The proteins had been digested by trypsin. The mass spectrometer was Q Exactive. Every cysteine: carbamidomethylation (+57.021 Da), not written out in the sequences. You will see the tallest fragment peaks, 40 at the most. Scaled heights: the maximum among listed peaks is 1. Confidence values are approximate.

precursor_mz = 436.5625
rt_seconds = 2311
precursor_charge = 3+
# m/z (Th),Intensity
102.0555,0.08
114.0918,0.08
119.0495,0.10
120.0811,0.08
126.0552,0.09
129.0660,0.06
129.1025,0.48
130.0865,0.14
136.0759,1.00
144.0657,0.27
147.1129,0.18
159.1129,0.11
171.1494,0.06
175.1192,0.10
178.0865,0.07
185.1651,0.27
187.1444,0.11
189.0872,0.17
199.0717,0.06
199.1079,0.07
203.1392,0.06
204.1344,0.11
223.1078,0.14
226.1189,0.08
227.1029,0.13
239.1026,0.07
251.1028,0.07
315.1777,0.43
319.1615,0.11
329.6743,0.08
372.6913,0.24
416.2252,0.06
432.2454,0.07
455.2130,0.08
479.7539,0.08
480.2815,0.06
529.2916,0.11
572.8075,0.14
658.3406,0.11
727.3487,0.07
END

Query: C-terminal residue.
Residue: arginine (R).

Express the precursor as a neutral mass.
Neutral mass = 3 × (m/z − 1.00728) = 1306.666 Da.

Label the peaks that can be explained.
175.1192 -> y1 +R, 416.2252 -> y4 +GPS, 315.1777 -> y6^2 +GR, 372.6913 -> y7^2 +D, 479.7539 -> y9^2 +TL, 529.2916 -> y10^2 +V, 572.8075 -> y11^2 +S, 251.1028 -> b2 +YS, 727.3487 -> y7-17, 223.1078 -> a2, 136.0759 -> immonium Y

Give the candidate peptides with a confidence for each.
YSVTLDGRGPSR
Posterior probability: 99%
Other possibilities: none in contention

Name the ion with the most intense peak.
The identity of the m/z 136.0759 peak is immonium Y: the immonium ion of tyrosine.

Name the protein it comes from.
Biliverdin reductase B (BLVRB, F7D2D9), residues 180 to 191.